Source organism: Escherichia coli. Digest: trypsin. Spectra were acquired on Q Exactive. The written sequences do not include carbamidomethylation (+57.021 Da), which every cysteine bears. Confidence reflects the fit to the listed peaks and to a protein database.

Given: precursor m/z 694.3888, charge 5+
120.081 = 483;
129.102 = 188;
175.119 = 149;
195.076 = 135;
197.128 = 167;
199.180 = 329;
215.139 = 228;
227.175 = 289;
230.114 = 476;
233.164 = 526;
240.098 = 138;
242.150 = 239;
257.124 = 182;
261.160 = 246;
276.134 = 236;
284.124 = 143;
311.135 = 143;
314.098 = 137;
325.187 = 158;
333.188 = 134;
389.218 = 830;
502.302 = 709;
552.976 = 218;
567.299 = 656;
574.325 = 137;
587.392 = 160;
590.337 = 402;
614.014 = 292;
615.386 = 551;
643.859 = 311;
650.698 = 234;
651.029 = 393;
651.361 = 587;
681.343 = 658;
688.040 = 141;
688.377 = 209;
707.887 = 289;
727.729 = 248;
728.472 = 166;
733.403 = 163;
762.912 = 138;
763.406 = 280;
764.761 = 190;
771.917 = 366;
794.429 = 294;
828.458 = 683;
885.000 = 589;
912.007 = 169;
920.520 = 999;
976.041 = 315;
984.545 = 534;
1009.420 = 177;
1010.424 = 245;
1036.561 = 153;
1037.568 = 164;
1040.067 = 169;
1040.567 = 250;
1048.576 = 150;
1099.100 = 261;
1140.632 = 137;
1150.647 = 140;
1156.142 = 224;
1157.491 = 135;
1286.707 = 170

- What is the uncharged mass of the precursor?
  M = (m/z − 1.00728) × 5 = 3466.908 Da.

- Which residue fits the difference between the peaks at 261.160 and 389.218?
  Between the peaks lies a gap of 128.058, matching glutamine (Q), for which the residue mass is 128.059.

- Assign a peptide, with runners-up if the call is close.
  LFQLIIEDSVLTQQALLQQHLNKINPHSAR
Match probability: 99%
Could also be: n/a

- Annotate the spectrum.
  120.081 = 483 [imm(F)];
129.102 = 188 [n/a];
175.119 = 149 [y1];
195.076 = 135 [n/a];
197.128 = 167 [internal LT-H2O];
199.180 = 329 [internal LI-CO];
215.139 = 228 [internal LT];
227.175 = 289 [internal LI];
230.114 = 476 [internal TQ];
233.164 = 526 [a2];
240.098 = 138 [n/a];
242.150 = 239 [internal QL];
257.124 = 182 [internal QQ];
261.160 = 246 [b2];
276.134 = 236 [internal FQ];
284.124 = 143 [n/a];
311.135 = 143 [n/a];
314.098 = 137 [n/a];
325.187 = 158 [internal INP];
333.188 = 134 [y3];
389.218 = 830 [b3];
502.302 = 709 [b4];
552.976 = 218 [n/a];
567.299 = 656 [y5];
574.325 = 137 [n/a];
587.392 = 160 [a5];
590.337 = 402 [y15 3+];
614.014 = 292 [y16 3+];
615.386 = 551 [b5];
643.859 = 311 [y11 2+];
650.698 = 234 [n/a];
651.029 = 393 [n/a];
651.361 = 587 [n/a];
681.343 = 658 [y6];
688.040 = 141 [n/a];
688.377 = 209 [n/a];
707.887 = 289 [y12 2+];
727.729 = 248 [n/a];
728.472 = 166 [b6];
733.403 = 163 [n/a];
762.912 = 138 [y13-H2O 2+];
763.406 = 280 [y13-NH3 2+];
764.761 = 190 [n/a];
771.917 = 366 [y13 2+];
794.429 = 294 [y7];
828.458 = 683 [y14 2+];
885.000 = 589 [y15 2+];
912.007 = 169 [y16-NH3 2+];
920.520 = 999 [y16 2+];
976.041 = 315 [y17-NH3 2+];
984.545 = 534 [y17 2+];
1009.420 = 177 [n/a];
1010.424 = 245 [n/a];
1036.561 = 153 [y9];
1037.568 = 164 [y9 13C];
1040.067 = 169 [y18-NH3 2+];
1040.567 = 250 [y18-NH3 2+ 13C];
1048.576 = 150 [y18 2+];
1099.100 = 261 [y19 2+];
1140.632 = 137 [b10-H2O];
1150.647 = 140 [n/a];
1156.142 = 224 [n/a];
1157.491 = 135 [n/a];
1286.707 = 170 [y11]

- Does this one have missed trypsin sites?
  1 altogether: after K23.

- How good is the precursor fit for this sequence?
  The mass error is +0.8 ppm, as the calculated m/z is 694.3883.